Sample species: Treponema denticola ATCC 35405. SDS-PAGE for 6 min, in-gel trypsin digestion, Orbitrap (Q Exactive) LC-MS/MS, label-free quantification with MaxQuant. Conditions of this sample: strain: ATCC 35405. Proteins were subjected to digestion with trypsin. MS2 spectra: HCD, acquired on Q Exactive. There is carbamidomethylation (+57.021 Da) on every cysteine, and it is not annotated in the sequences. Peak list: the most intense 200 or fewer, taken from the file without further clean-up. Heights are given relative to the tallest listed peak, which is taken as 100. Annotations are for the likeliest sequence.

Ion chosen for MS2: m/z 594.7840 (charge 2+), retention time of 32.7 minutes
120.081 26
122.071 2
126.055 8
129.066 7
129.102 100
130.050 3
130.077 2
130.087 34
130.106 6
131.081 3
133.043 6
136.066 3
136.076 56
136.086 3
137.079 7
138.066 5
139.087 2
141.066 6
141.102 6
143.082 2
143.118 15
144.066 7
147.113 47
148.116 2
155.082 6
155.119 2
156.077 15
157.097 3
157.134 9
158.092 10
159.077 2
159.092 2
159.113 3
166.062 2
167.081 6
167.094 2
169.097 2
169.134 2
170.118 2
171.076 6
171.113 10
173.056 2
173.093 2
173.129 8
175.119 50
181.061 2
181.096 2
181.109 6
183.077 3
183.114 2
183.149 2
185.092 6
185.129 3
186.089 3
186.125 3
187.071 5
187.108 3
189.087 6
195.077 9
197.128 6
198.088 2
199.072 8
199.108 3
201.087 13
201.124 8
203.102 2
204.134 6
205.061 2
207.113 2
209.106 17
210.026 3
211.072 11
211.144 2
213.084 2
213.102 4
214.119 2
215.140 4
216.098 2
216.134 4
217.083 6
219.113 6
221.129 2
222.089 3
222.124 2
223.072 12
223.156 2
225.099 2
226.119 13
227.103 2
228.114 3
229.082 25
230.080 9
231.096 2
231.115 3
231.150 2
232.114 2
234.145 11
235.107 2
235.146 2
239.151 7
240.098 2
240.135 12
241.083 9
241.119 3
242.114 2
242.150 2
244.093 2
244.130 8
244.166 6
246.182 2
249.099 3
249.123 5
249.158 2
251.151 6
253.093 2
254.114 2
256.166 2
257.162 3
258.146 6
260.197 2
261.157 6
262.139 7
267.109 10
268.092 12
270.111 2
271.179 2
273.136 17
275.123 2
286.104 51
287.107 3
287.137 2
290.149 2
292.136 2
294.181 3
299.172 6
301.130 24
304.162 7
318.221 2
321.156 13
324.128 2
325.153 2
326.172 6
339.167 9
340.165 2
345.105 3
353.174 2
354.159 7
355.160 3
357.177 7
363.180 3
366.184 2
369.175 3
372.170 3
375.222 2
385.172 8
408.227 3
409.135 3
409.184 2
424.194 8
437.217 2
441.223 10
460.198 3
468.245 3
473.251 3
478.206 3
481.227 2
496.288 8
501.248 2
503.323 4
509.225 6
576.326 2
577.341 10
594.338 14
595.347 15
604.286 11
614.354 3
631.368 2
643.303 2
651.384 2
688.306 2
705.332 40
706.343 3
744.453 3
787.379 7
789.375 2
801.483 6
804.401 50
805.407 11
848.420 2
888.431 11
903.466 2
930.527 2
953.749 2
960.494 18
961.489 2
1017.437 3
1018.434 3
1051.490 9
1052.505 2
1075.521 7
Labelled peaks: 175.119 = y1, 304.162 = y2, 441.223 = y3, 604.286 = y4, 705.332 = y5, 353.174 = y5++, 804.401 = y6, 903.466 = y7, 960.494 = y8, 1075.521 = y9, 229.082 = b2, 286.104 = b3, 385.172 = b4, 158.092 = y1-NH3, 287.137 = y2-NH3, 424.194 = y3-NH3, 688.306 = y5-NH3, 787.379 = y6-NH3, 211.072 = b2-H2O, 268.092 = b3-H2O, 201.087 = a2, 357.177 = a4, 256.166 = int GVV, 501.248 = int VTYH, 136.076 = imm Y, 137.079 = imm Y iso1, 287.107 = b3 iso1, 805.407 = y6 iso1, 961.489 = y8 iso1
Proposed peptide: [Acetyl]-ADGVVTYHER, 80%